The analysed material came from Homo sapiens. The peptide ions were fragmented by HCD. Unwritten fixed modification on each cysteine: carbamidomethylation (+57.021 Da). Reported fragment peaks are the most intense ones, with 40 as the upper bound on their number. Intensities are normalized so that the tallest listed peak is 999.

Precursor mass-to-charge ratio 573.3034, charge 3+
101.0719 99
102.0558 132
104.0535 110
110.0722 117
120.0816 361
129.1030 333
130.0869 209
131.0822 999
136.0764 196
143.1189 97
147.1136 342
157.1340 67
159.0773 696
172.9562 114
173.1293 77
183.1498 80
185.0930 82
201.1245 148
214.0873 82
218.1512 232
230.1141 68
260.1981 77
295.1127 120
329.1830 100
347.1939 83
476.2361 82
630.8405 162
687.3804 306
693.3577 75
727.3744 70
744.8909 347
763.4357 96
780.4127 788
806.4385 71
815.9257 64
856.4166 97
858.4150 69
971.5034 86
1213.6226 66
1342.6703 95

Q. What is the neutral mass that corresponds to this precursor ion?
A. Result 1716.888 Da; calc: (m/z − 1.00728) × 3.

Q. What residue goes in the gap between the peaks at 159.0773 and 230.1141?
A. The gap is 71.0368, which matches alanine (A), residue mass 71.0371.

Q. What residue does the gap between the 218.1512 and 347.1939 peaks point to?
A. A residue mass of 129.0426, that of glutamate (E), matches the observed gap of 129.0427.

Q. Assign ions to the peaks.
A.
131.0822 → a2
780.4127 → y14++
159.0773 → b2
744.8909 → y13++
147.1136 → y1
129.1030 → y1-H2O
687.3804 → y12++
218.1512 → y2
130.0869 → y1-NH3
630.8405 → y11++
201.1245 → y2-NH3
102.0558 → immonium E
104.0535 → immonium M
329.1830 → y3-H2O
347.1939 → y3
476.2361 → y4
230.1141 → b3
815.9257 → y15++

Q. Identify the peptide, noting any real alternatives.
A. SAADIARAEMLLEEAK
Confidence: high, 99%

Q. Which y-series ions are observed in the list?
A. y1, y2, y3, y4, y11, y12, y13, y14 and y15.

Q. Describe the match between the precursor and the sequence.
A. Calc. m/z 573.2978, error +9.7 ppm.

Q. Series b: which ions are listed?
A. b2 and b3.